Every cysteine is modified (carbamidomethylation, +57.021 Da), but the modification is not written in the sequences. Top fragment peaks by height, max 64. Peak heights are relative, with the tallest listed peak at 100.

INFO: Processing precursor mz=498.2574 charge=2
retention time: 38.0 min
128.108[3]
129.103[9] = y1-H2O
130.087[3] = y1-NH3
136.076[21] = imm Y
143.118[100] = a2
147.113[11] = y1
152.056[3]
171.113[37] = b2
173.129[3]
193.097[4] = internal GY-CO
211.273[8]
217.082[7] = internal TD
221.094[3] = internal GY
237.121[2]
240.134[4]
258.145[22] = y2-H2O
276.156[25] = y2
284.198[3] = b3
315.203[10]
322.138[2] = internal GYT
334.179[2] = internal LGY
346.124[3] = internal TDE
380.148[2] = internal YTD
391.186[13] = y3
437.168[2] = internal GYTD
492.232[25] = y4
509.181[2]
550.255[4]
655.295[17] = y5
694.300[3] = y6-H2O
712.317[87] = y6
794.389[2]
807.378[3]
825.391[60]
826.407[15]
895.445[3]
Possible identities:
* GILGYTDEK: very strong
Mods: none
Chemical formula: C44H70N10O16
Theoretical neutral mass: 994.4971 Da
Precursor error: +3.1 ppm
Share of listed intensity explained: 77%
Cleavages seen: 7 of 8
Protein match: Glyceraldehyde-3-phosphate dehydrogenase (gap, Q57BF2)
Measured neutral mass: 994.500 Da

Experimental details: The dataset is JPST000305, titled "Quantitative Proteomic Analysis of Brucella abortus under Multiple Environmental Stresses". Sample: Brucella abortus. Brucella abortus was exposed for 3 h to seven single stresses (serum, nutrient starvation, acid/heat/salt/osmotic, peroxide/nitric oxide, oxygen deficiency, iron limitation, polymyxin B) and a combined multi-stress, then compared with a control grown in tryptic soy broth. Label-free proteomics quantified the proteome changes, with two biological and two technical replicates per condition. The sample: strain: 104-M; material: cells. Cleavage enzyme: trypsin. Spectra from Q Exactive.